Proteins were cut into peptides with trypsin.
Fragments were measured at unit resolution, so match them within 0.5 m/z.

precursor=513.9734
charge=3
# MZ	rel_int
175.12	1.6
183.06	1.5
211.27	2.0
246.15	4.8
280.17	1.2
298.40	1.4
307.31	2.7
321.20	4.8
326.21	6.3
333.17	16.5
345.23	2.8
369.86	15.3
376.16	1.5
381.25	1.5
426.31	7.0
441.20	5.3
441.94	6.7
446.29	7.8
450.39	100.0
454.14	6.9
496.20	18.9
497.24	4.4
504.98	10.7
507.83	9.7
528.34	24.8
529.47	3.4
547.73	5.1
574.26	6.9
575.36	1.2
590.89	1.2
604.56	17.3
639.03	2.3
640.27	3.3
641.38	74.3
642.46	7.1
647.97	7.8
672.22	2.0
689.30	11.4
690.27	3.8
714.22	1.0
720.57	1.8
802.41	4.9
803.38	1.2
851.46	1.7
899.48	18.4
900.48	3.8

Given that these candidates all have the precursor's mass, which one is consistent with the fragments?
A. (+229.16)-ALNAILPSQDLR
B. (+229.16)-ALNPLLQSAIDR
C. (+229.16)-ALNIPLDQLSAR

Choice C ((+229.16)-ALNIPLDQLSAR). Count the b and y ions that match: 2 for A, 6 for B and 13 for C.

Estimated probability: 99%
Annotation: 175.12 is y1, 246.15 is y2, 333.17 is y3, 345.23 is y6++, 369.86 is b5++, 426.31 is b6++, 441.20 is y8-H2O++, 446.29 is y4, 450.39 is y8++, 528.34 is b3, 529.47 is b3 M+1, 547.73 is b8++, 574.26 is y5, 575.36 is y5 M+1, 604.56 is b9++, 639.03 is b10-H2O++, 641.38 is b4, 642.46 is b4 M+1, 647.97 is b10++, 689.30 is y6, 690.27 is y6 M+1, 802.41 is y7, 803.38 is y7 M+1, 899.48 is y8, 900.48 is y8 M+1